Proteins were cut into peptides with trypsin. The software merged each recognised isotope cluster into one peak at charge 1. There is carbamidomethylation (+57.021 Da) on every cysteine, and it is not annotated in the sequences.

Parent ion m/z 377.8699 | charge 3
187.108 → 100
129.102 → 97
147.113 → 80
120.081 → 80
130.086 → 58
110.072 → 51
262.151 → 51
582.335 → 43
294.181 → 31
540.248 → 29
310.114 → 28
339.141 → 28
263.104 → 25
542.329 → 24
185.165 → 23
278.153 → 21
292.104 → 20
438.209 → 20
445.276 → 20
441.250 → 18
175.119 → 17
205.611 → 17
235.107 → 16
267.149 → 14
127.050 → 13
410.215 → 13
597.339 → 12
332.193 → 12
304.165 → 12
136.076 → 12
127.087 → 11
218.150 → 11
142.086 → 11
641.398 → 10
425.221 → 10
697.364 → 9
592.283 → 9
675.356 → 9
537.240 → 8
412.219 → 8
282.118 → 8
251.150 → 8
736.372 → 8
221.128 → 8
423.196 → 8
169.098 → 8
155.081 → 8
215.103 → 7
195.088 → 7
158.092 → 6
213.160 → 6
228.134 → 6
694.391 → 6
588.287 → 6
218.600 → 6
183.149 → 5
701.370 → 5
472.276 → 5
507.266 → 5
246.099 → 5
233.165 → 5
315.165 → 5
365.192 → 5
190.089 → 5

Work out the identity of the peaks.
147.113 = y1 | 294.181 = y2 | 441.250 = y3 | 221.128 = y3++ | 597.339 = y5 | 694.391 = y6 | 282.118 = b3 | 339.141 = b4 | 438.209 = b5 | 592.283 = b7 | 129.102 = y1-H2O | 130.086 = y1-NH3 | 262.151 = y4-NH3++ | 127.050 = b2-H2O | 410.215 = a5 | 304.165 = int(GVF) | 110.072 = imm. H | 120.081 = imm. F

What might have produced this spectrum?
GSHGVPGVFFK (firm, 99%)

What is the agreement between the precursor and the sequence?
Calc. m/z 377.8697, error +0.5 ppm.

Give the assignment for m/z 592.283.
The peak at m/z 592.283 is b7: the first 7 residues (GSHGVPG), charge 1+.

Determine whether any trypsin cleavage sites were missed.
None were missed.